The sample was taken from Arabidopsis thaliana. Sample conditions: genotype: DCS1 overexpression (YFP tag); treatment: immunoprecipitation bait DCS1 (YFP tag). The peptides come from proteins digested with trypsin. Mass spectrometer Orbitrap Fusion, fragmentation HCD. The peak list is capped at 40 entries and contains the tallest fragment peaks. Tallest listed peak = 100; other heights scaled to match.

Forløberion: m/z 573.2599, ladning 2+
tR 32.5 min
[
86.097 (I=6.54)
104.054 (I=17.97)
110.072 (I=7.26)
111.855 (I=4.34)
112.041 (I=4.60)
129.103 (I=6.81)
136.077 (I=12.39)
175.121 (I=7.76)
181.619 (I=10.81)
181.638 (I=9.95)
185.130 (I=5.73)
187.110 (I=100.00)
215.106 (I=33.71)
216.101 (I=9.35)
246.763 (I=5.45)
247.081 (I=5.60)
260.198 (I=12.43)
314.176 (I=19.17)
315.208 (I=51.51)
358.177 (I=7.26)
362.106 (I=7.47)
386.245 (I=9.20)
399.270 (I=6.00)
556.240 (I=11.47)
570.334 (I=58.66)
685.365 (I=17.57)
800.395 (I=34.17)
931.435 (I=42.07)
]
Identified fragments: imm(M) (104.054), y1-H2O (129.103), a2 (187.110), b2 (215.106), internal MD (247.081), y3 (315.208), internal MDD (362.106), y4 (386.245), y6 (570.334), y7 (685.365), y8 (800.395), y9 (931.435)
Top hit: DVMDDPSAPAK
Confidence: 0.99
Also possible: -
Mods: none | Calculated mass: 1144.5070 Da | Intensity explained: 73% | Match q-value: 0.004